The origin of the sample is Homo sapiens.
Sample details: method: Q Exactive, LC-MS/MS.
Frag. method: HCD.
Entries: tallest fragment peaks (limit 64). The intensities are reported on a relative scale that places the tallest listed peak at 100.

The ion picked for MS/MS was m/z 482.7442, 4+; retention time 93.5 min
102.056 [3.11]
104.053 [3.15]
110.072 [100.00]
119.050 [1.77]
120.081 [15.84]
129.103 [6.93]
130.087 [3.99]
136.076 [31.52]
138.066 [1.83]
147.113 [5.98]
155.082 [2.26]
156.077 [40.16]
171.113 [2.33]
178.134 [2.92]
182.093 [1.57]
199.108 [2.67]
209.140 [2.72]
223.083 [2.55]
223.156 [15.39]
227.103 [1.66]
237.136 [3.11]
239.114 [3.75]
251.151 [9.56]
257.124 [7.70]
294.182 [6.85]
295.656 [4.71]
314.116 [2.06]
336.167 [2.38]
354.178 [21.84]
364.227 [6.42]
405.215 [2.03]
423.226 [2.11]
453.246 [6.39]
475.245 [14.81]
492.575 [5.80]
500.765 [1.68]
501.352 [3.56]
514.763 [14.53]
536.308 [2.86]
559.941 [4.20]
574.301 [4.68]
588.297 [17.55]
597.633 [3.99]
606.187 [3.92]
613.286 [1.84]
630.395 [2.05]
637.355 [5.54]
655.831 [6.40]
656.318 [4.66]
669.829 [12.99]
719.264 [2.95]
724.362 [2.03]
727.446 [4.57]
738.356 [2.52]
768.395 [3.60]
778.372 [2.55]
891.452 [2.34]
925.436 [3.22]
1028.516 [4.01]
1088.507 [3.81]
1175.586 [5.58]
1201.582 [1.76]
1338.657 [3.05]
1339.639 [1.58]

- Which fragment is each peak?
  156.077 is y1 +H | 257.124 is y2 +T | 354.178 is y3 +P | 453.246 is y4 +V | 295.656 is y5^2 +H | 559.941 is y13^3 | 597.633 is y14^3 +I | 251.151 is b2 +HI | 1028.516 is b8 | 514.763 is b8^2 | 1175.586 is b9 +F | 588.297 is b9^2 | 1338.657 is b10 +Y | 669.829 is b10^2 | 738.356 is b11^2 +H | 492.575 is b11^3 | 138.066 is y1-H2O | 239.114 is y2-H2O | 336.167 is y3-H2O | 223.156 is a2 | 171.113 is internal-PT-CO | 199.108 is internal-PT | 209.140 is internal-HV-CO | 237.136 is internal-HV | 102.056 is E immonium | 110.072 is H immonium | 120.081 is F immonium | 136.076 is Y immonium

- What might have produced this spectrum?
    HIVERYTEFYHVPTH (confidence 99%)

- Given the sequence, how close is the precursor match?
  Computed m/z 482.7417, giving +5.2 ppm error.

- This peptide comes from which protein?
  PDZ and LIM domain protein 5 (PDLIM5, Q96HC4), residues 242 to 256.

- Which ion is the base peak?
  Peak at m/z 110.072, assigned H immonium: the immonium ion of histidine.

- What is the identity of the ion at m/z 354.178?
  You are looking at y3 at m/z 354.178, which corresponds to the last 3 residues (PTH), charge 1+.